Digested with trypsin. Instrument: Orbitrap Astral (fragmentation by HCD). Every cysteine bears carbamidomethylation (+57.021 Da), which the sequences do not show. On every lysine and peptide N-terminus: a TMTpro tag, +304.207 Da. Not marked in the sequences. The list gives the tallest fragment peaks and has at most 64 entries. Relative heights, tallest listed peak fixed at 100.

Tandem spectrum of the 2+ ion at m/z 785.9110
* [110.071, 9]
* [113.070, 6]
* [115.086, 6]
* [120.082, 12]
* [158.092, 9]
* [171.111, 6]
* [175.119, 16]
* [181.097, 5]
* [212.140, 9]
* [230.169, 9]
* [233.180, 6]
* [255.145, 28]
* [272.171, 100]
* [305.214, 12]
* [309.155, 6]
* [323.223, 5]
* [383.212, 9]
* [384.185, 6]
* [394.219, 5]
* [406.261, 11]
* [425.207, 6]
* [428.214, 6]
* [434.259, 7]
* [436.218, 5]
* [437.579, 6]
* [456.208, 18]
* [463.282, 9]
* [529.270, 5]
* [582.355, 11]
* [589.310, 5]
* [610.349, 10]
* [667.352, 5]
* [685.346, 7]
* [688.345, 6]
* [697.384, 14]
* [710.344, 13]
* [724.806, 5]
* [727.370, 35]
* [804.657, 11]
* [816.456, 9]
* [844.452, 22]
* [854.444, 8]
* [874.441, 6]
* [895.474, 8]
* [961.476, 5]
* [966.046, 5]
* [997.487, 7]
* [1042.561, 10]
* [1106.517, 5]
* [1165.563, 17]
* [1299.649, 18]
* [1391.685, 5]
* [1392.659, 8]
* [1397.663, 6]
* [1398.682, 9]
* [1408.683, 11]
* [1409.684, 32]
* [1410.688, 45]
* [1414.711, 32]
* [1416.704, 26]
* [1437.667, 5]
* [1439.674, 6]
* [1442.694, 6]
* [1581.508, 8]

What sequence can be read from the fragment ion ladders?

Precursor record: m/z 785.9110 | charge 2+ | neutral mass 1569.807 Da.

For the y series, read from the C-terminus and start from water plus a proton (19.018):
y1 175.119: +156.101 = R
y2 272.171: +97.052 = P
y4 529.270: +257.099 = a gap, perhaps A + W, or C(+57.02) + P, or E + Q
y6 727.370: +198.100 = a gap, perhaps P + T
y7 874.441: +147.071 = F
y8 961.476: +87.035 = S
y10 1165.563: +204.087 = a gap, perhaps F + G
Remaining mass between the last y ion and MH+: 405.25 = T with the terminal +304.21

b ladder, read from the N-terminal end, beginning with a proton (1.007):
b1 406.261: +405.254 = T with the terminal +304.21
b2 463.282: +57.021 = G
b3 610.349: +147.067 = F
b4 697.384: +87.035 = S
b5 844.452: +147.068 = F
b7 1042.561: +198.109 = a gap, perhaps P + T
b9 1299.649: +257.088 = a gap, perhaps C(+57.02) + P, or E + Q
From the last b ion to the whole peptide (MH+ - H2O): 253.16 = a gap, perhaps P + R

Partial sequence: TGFSF<198.109><257.088>PR.

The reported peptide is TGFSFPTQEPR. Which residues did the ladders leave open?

198.109 Da is PT, whose residues add up to 198.100.
257.088 Da is QE, whose residues add up to 257.101.
Whole peptide: calculated 1569.811 Da, measured 1569.807.

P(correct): 99%
Peak assignments: 175.12 y1, 272.17 y2, 529.27 y4, 727.37 y6, 874.44 y7, 961.48 y8, 1165.56 y10, 406.26 b1, 463.28 b2, 610.35 b3, 697.38 b4, 844.45 b5, 1042.56 b7, 1299.65 b9, 158.09 y1-NH3, 255.15 y2-NH3, 384.19 y3-NH3, 710.34 y6-NH3, 582.36 a3, 816.46 a5, 456.21 internal-PTQE, 120.08 Imm-F, 305.21 intact tag